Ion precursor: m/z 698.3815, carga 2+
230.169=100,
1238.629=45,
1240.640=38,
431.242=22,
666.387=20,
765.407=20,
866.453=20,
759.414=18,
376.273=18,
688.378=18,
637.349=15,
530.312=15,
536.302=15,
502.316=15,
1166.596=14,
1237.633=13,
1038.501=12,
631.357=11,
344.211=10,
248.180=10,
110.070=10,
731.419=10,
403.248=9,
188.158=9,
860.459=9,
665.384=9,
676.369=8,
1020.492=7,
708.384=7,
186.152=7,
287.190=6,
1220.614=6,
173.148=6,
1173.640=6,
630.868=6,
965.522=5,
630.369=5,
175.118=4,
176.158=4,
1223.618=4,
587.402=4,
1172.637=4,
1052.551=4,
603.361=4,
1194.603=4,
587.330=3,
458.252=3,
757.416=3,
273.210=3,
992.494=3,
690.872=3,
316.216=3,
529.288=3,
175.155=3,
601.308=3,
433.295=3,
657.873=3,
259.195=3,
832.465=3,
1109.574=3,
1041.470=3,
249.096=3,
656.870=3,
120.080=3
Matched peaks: 376.273 [y1 +K[+229.1629]]; 536.302 [y2 +C[+57.0215]]; 637.349 [y3 +T]; 708.384 [y4 +A]; 765.407 [y5 +G]; 866.453 [y6 +T]; 965.522 [y7 +V]; 1052.551 [y8 +S]; 1109.574 [y9 +G]; 287.190 [b1 +[+229.1629]-G]; 344.211 [b2 +G]; 431.242 [b3 +S]; 530.312 [b4 +V]; 631.357 [b5 +T]; 688.378 [b6 +G]; 759.414 [b7 +A]; 860.459 [b8 +T]; 1020.492 [b9 +C[+57.0215]]; 259.195 [a1]; 316.216 [a2]; 403.248 [a3]; 502.316 [a4]; 603.361 [a5]; 731.419 [a7]; 832.465 [a8]; 992.494 [a9]; 230.169 [tag ion]
Call: [+229.1629]-GGSVTGATC[+57.0215]K[+229.1629] 99%
Mods: a TMT 6/10/11-plex tag on the N-terminus, carbamidomethylation on C9 and a TMT 6/10/11-plex tag on K10
Matched intensity: 56%
Specificity: one end was not made by the enzyme

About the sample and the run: Digestion: trypsin. Acquired with HCD fragmentation.